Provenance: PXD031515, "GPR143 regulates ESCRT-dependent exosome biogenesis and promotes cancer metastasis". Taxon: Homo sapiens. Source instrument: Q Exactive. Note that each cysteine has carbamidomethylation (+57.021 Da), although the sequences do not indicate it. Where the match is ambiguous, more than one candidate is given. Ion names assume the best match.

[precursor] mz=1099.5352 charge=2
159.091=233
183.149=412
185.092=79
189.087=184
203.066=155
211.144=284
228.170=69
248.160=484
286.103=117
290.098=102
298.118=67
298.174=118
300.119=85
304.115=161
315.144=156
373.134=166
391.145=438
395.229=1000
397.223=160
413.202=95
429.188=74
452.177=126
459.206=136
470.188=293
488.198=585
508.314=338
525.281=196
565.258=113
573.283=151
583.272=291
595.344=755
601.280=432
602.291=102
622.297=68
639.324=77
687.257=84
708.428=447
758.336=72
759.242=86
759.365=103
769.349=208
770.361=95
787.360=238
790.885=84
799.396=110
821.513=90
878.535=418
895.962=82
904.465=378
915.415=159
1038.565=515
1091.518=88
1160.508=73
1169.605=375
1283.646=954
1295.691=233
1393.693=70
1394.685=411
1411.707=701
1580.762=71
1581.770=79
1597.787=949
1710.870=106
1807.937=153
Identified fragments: y_2 +TK 248.160; y_3 +F 395.229; y_4 +I 508.314; y_5 +S 595.344; y_6 +L 708.428; y_7 +L 821.513; y_8 +G 878.535; y_9 +C 1038.565; y_10 +M 1169.605; y_11 +N 1283.646; y_12 +Q 1411.707; y_13 +W 1597.787; y_13^2+ 799.396; y_14 +I 1710.870; y_15 +P 1807.937; y_15^2+ 904.465; b_2 +TS 189.087; b_3 +D 304.115; b_4 +S 391.145; b_5 +P 488.198; b_6 +I 601.280; b_7 +W 787.360; b_8 +Q 915.415; b_10 +NM 1160.508; y_12-H2O 1393.693; y_12-NH3 1394.685; y_13-NH3 1580.762; y_13-NH3^2+ 790.885; b_3-H2O 286.103; b_4-H2O 373.134; b_5-H2O 470.188; b_6-H2O 583.272; b_7-H2O 769.349; a_6 573.283; a_7 759.365; int PI-CO 183.149; int SP 185.092; int SD 203.066; int PI 211.144; int SDS 290.098; int SPI 298.174; int DSP 300.119; int WQ 315.144; int PIW 397.223; int DSPI 413.202; int WQN 429.188; int PIWQ 525.281; int PIWQN 639.324; int PIWQNM 770.361; imm(W) 159.091; b_6 M+1 602.291; y_13-NH3 M+1 1581.770
Best candidate: TSDSPIWQNMCGLLSIFTK
Probability: 0.99
Runners-up: none found
Modifications: only the fixed ones; Chemical formula: C97H152N24O30S2; Error: +0.5 ppm; Protein match: tRNA (32-2'-O)-methyltransferase regulator THADA (THADA, Q6YHU6); Residues: 218-236; Species: Homo sapiens; Measured neutral mass: 2197.056 Da